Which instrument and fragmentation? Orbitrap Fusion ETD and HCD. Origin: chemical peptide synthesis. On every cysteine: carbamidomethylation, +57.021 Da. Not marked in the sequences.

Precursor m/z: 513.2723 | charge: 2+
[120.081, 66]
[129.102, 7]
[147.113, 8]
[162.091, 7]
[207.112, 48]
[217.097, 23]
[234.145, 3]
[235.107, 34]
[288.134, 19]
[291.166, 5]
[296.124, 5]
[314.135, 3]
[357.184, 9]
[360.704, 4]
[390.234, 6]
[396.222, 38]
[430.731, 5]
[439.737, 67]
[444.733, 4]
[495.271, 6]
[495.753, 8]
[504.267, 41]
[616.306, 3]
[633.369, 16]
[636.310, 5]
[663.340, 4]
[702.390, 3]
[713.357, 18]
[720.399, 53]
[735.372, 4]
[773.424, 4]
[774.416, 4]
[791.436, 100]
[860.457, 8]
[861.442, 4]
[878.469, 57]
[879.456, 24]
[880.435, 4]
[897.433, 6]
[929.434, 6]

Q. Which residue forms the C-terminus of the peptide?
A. Lysine, symbol K.

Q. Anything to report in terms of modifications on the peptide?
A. The answer is no.

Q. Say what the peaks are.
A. 120.081: imm. F, 129.102: y(1)-H2O, 147.113: y(1), 207.112: a(2), 217.097: b(2)-H2O, 234.145: y(2), 235.107: b(2), 288.134: b(3)-H2O, 291.166: y(3), 360.704: y(7)(2+), 390.234: y(4), 396.222: y(8)(2+), 430.731: y(9)-H2O(2+), 439.737: y(9)(2+), 504.267: prec-H2O(2+), 633.369: y(6), 636.310: b(6), 702.390: y(7)-H2O, 720.399: y(7), 735.372: b(7), 773.424: y(8)-H2O, 774.416: y(8)-H2O M+1, 791.436: y(8), 860.457: y(9)-H2O, 878.469: y(9)

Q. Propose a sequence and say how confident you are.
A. FSASSRVGSK, probability 99%

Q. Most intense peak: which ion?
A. What appears at m/z 791.436 is y(8), namely the last 8 residues (ASSRVGSK), charge 1+.